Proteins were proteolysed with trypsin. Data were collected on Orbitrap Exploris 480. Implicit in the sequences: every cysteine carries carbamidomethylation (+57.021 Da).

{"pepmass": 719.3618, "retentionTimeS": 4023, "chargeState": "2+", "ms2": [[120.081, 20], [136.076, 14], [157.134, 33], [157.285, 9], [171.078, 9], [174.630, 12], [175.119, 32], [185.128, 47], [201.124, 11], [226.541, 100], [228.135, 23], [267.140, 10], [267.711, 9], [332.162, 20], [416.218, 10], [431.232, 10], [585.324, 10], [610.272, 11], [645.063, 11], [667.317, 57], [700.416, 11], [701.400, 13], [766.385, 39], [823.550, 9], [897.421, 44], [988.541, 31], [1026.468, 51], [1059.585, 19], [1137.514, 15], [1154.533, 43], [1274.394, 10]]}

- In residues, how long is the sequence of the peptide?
  The peptide is 13 residues long.

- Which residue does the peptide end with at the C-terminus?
  R, arginine.

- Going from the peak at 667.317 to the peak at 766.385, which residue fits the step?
  Observed difference: 99.068. Matching residue: valine (V). Residue mass: 99.068.

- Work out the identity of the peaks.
  - 175.119: y1
- 667.317: y6
- 766.385: y7
- 897.421: y8
- 1026.468: y9
- 1154.533: y10
- 185.128: b2
- 157.134: a2
- 228.135: int(VQ)
- 120.081: F immonium

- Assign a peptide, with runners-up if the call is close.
  ALVQEMVGNFSSR
Match probability: 99%

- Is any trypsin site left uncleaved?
  Zero missed sites.

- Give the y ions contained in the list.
  y1, y6, y7, y8, y9 and y10.

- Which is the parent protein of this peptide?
  RNA helicase (DAEQUDRAFT_767855, A0A165N7X3, Daedalea quercina), residues 559 to 571; number of other genes with the same peptide: 1.